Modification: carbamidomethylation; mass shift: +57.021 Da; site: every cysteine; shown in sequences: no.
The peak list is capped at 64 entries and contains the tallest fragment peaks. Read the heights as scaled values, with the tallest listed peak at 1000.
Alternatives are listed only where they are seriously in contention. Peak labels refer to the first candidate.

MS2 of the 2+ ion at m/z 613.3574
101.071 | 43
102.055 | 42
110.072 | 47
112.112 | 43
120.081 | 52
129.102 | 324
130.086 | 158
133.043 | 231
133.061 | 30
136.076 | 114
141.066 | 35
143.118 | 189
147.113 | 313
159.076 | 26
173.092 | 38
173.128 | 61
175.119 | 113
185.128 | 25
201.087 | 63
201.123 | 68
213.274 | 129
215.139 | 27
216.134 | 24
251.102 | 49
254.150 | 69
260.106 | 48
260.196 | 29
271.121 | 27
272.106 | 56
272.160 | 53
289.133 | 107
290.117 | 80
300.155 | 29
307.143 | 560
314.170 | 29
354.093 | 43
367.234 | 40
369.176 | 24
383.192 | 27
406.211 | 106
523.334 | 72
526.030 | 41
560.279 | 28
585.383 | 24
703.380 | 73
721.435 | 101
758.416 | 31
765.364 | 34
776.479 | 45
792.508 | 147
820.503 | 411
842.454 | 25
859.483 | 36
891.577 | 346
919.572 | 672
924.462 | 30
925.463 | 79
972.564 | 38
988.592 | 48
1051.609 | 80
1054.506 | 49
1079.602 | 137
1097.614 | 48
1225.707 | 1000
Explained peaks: 147.11: y1 | 307.14: y2 | 406.21: y3 | 703.38: y6 | 859.48: y7 | 972.56: y8 | 141.07: b2 | 254.15: b3 | 367.23: b4 | 523.33: b5 | 721.44: b7 | 820.50: b8 | 919.57: b9 | 1079.60: b10 | 129.10: y1-H2O | 130.09: y1-NH3 | 289.13: y2-H2O | 290.12: y2-NH3 | 842.45: y7-NH3 | 792.51: a8 | 891.58: a9 | 1051.61: a10 | 1225.71: precursor | 173.13: internal TV-CO | 201.12: internal TV | 260.11: internal VC | 133.04: imm. C(cam)
Candidate: [Delta:H(2)C(2)]-GGIIRPTVVCK 85%; else anything else 15%
Mods: an acetaldehyde adduct on the N-terminus | Calculated mass: 1224.7013 Da | Backbone bonds with an ion: 8 of 10 | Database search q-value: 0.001 | Neutral mass: 1224.700 Da

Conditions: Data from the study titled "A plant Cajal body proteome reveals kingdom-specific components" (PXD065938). Organism: Nicotiana benthamiana. Enzymatic digestion was performed using trypsin. These are deconvoluted peaks, so an ion of higher charge, the precursor included, can appear at its 1+ m/z.